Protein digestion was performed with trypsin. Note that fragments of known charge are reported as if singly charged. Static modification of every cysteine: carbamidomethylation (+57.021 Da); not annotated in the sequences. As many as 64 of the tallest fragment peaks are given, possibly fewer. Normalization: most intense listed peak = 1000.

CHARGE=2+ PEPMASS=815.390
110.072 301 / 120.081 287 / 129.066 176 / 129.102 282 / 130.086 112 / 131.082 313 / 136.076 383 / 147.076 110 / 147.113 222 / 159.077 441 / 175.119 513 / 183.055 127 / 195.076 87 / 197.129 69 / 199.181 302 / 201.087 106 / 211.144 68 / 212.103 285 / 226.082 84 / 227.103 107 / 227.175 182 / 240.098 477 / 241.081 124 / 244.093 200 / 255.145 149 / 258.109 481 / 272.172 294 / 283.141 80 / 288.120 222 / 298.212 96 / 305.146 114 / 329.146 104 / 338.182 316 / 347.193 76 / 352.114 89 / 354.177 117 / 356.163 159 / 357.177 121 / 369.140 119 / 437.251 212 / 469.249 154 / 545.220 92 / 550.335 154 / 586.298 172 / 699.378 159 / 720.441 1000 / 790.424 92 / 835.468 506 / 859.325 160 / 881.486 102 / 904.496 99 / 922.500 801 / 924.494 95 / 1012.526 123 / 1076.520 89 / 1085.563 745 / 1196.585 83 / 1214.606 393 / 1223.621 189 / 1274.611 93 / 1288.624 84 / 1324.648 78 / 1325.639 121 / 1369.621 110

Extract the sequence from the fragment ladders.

Neutral precursor mass: 1628.765 Da, from m/z 815.390 at charge 2+.

Reading from the C-terminal end, the y series starts at water plus a proton (19.018):
y1 175.119: +156.101 = R
y2 338.182: +163.063 = Y
y3 437.251: +99.069 = V
y4 550.335: +113.084 = L/I
y6 720.441: +170.106 = a gap that fits A + V, or G + L/I (order open)
y7 835.468: +115.027 = D
y8 922.500: +87.032 = S
y9 1085.563: +163.063 = Y
y10 1214.606: +129.043 = E
How far from the last y ion to MH+? 415.17 = a gap of unknown composition

b-ion series, N-terminus onward, starting at 1.007 (a proton):
b2 159.077: +158.070 = a gap that fits A + S, or G + T (order open)
b3 288.120: +129.043 = E
b5 545.220: +257.100 = a gap that fits A + W, or C(+57.02) + P, or E + Q (order open)

From b 288.120, y 1214.606 and the neutral mass: 128.05 = Q

What the steps support is <158.070>EQEYSD<170.106>LVYR; they leave the rest open. Leu and Ile weigh the same, so both are written L.

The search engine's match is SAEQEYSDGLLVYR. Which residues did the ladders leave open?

158.070: SA, 158.069 by calculation
170.106: GL, 170.106 by calculation
Peptide mass: 1628.768 Da (calculated).

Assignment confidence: 99%
Marked peaks:
m/z 175.119: y1
m/z 338.182: y2
m/z 437.251: y3
m/z 550.335: y4
m/z 720.441: y6
m/z 835.468: y7
m/z 922.500: y8
m/z 1085.563: y9
m/z 1214.606: y10
m/z 159.077: b2
m/z 288.120: b3
m/z 545.220: b5
m/z 904.496: y8-H2O
m/z 1196.585: y10-H2O
m/z 1324.648: y11-H2O
m/z 1325.639: y11-NH3
m/z 131.082: a2
m/z 199.181: internal LL-CO
m/z 201.087: internal AE
m/z 227.175: internal LL
m/z 240.098: internal EQ-H2O
m/z 258.109: internal EQ
m/z 329.146: internal AEQ
m/z 136.076: imm. Y